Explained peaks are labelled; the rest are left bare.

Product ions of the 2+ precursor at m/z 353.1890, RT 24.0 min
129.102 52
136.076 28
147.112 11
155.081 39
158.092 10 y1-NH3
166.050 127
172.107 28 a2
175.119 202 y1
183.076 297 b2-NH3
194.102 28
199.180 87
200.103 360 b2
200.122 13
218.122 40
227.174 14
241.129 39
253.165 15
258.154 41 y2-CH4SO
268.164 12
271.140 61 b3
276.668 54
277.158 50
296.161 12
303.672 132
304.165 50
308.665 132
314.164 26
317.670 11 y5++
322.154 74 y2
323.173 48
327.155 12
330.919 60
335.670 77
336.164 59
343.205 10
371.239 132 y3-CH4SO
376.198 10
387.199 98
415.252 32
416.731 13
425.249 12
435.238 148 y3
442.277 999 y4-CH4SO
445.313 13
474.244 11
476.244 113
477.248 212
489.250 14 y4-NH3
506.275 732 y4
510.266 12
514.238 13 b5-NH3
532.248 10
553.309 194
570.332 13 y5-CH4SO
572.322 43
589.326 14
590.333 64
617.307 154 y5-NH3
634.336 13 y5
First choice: AQALM[Oxidation]R (0.99)
Modified residues: oxidation on M5
Elemental formula: C28H52N10O9S
Calculated monoisotopic mass: 704.3639 Da
Intensity explained: 61%
From protein: Dipeptidase 3 (DPEP3, Q9H4B8)
Residues: 84-89
Order taken from the database: none

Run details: Organism of origin: Homo sapiens. Digestion: trypsin. The experiment used HCD for fragmentation.